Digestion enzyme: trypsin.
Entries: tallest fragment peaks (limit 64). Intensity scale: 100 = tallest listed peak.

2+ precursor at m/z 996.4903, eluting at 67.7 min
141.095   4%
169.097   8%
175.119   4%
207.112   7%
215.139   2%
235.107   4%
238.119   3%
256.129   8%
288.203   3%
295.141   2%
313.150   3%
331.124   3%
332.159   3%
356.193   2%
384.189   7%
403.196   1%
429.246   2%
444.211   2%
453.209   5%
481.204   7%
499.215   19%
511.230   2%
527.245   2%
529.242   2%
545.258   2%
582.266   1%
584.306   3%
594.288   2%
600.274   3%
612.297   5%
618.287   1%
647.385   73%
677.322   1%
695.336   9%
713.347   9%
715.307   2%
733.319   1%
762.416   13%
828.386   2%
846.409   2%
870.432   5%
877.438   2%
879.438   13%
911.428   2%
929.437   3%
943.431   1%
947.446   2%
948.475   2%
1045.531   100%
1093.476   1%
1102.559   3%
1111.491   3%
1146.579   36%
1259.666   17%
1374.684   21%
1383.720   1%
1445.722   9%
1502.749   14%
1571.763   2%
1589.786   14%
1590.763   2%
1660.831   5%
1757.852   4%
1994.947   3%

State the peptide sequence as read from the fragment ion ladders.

With a charge of 2+, the precursor at m/z 996.4903 amounts to 1990.966 Da as a neutral molecule.

y series, read from the C-terminus, starting from water plus a proton (19.018):
y1 175.119: +156.101 = R
y2 288.203: +113.084 = L/I
y? 647.385: +359.182 = an unresolved gap
y? 762.416: +115.031 = D
y? 877.438: +115.022 = D
y? 948.475: +71.037 = A
y? 1045.531: +97.056 = P
y? 1146.579: +101.048 = T
y? 1259.666: +113.087 = L/I
y? 1374.684: +115.018 = D
y? 1445.722: +71.038 = A
y? 1502.749: +57.027 = G
y? 1589.786: +87.037 = S
y? 1660.831: +71.045 = A
Going from the last y ion to the whole peptide (MH+): 331.14 = an unresolved gap

Stepping through the b ions from the N-terminus, beginning from a proton (1.007):
b2 235.107: +234.100 = a mass that would fit A + Y, or F + S, or H + P
b3 332.159: +97.052 = P
b4 403.196: +71.037 = A
b? 618.287: +215.091 = a mass that would fit N + T, or Q + S
b? 733.319: +115.032 = D
b? 846.409: +113.090 = L/I
b? 947.446: +101.037 = T

These steps get as far as <234.100>PASGADLTPADD<359.182>LR, leaving the gaps open. I and L are not distinguished.

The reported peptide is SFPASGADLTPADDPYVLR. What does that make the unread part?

SF accounts for the 234.100 gap (calc. 234.100).
PYV accounts for the 359.182 gap (calc. 359.185).
Peptide mass: 1990.964 Da (calculated).

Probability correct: 99%
Peak annotations: 1045.53: y(9), 647.39: y(5), 1146.58: y(10), 1374.68: y(12), 499.22: int. PASGAD, 1259.67: y(11), 1502.75: y(14), 1589.79: y(15), 762.42: y(6), 879.44: y(17)^2+, 1445.72: y(13), 169.10: int. PA, 256.13: int. PAS, 207.11: a(2), 384.19: int. PASGA, 870.43: y(17)-H2O^2+, 1660.83: y(16), 1757.85: y(17), 235.11: b(2), 175.12: y(1), 600.27: b(7)-H2O, 313.15: int. PASG, 332.16: b(3), 288.20: y(2), 331.12: int. SGAD, 929.44: b(10)-H2O, 238.12: int. PAS-H2O, 877.44: y(7), 715.31: b(8)-H2O, 948.48: y(8), 215.14: int. LT, 828.39: b(9)-H2O, 947.45: b(10), 529.24: b(6)-H2O, 846.41: b(9), 1571.76: y(15)-H2O, 733.32: b(8), 403.20: b(4), 618.29: b(7)